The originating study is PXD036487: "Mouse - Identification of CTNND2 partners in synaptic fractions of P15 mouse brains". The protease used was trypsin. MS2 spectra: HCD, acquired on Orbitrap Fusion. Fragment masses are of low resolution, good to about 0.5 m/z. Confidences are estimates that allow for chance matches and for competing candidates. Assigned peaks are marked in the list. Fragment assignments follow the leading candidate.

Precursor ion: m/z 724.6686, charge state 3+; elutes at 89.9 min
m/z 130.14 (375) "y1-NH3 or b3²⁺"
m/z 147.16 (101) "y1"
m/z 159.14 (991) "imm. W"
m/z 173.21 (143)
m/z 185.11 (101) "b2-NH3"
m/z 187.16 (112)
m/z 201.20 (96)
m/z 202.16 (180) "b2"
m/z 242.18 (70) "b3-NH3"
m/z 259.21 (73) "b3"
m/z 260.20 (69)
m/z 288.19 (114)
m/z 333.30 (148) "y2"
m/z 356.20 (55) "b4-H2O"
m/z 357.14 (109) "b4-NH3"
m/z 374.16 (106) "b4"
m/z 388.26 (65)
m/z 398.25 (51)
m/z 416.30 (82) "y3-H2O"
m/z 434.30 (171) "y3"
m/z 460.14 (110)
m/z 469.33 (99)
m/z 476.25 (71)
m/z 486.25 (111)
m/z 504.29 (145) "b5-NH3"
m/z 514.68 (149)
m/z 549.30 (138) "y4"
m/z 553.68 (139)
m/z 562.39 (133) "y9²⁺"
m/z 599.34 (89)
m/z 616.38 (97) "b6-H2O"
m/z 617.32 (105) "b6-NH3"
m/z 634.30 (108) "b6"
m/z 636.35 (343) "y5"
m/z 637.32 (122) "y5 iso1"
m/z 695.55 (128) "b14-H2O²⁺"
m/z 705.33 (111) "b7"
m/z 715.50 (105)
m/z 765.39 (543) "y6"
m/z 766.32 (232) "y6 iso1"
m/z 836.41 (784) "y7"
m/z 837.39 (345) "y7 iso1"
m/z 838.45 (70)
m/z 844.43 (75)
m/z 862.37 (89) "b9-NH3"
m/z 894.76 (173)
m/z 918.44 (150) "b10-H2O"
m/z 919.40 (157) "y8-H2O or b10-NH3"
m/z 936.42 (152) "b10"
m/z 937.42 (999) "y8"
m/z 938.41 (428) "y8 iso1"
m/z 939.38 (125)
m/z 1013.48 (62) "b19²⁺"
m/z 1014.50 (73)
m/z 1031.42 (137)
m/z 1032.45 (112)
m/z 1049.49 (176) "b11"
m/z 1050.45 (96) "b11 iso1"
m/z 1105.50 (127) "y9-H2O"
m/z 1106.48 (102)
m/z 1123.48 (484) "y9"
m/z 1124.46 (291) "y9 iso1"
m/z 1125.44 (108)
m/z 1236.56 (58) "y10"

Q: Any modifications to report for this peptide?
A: Modifications to report: none.

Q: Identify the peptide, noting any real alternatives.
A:
1. SNGDFLASSGLWTAESDTWK - very high, 99%

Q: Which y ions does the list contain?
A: y1, y2, y3, y4, y5, y6, y7, y8, y9 and y10.

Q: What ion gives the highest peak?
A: m/z 937.42 = y8; the last 8 residues (TAESDTWK), charge 1+.

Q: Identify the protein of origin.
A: Protein EVI2A (Evi2a, P20934), residues 170 to 189.

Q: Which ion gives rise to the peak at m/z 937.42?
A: It is y8 at m/z 937.42: the last 8 residues (TAESDTWK), charge 1+.